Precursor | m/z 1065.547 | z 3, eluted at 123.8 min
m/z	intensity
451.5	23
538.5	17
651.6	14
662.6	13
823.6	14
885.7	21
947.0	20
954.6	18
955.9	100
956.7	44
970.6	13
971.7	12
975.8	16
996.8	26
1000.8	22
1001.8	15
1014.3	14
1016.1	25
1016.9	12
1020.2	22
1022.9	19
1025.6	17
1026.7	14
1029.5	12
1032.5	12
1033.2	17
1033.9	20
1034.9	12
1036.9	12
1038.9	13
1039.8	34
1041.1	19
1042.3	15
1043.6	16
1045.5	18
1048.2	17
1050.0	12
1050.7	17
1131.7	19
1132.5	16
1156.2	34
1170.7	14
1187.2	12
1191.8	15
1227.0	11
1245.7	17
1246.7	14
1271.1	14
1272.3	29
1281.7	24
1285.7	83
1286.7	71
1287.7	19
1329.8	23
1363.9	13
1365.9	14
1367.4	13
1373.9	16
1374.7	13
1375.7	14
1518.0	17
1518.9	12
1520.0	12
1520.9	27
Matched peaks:
| m/z | ion |
|---|---|
| 451.5 | y1 +K[TMTpro] |
| 538.5 | y2 +S |
| 651.6 | y3 +L |
| 885.7 | y5 +AY |
| 1000.8 | y6 +D |
| 1131.7 | y7 +M |
| 1245.7 | y8 +N |
| 955.9 | y14^2 |
| 823.6 | b4 |
| 970.6 | b5 +F |
| 1285.7 | b8 +VTD |
| 975.8 | b14^2 |
| 1363.9 | b21-18^2 |
| 1001.8 | y6 13C |
| 1132.5 | y7 13C |
| 1246.7 | y8 13C |
| 1286.7 | b8 13C |
Likeliest peptide: [TMTpro]-ELFEFVTDPSITHENMDAYLSK[TMTpro]
P(correct): 99%
Formula: C132[13C]14H222N28[15N]4O45S | Calculated monoisotopic mass: 3193.6139 Da | Intensity explained: 37% | Source protein: Serine/threonine-protein kinase RIO1 (RIOK1, Q9BRS2) | Residues: 380-401 | Precursor neutral mass: 3193.619 Da | Order not shown by the fragments: E1-E4, V6-D8, P9-E14, A18-Y19

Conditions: Sample organism: Homo sapiens. Sample details: strain: HEK293T; material: cultured cells; extract: AHA-labelled newly synthesized proteins, streptavidin enrichment. Digested with trypsin. Acquisition details: instrument Orbitrap Fusion Lumos, fragmentation CID. Expect fragment mass errors of up to 0.5 m/z.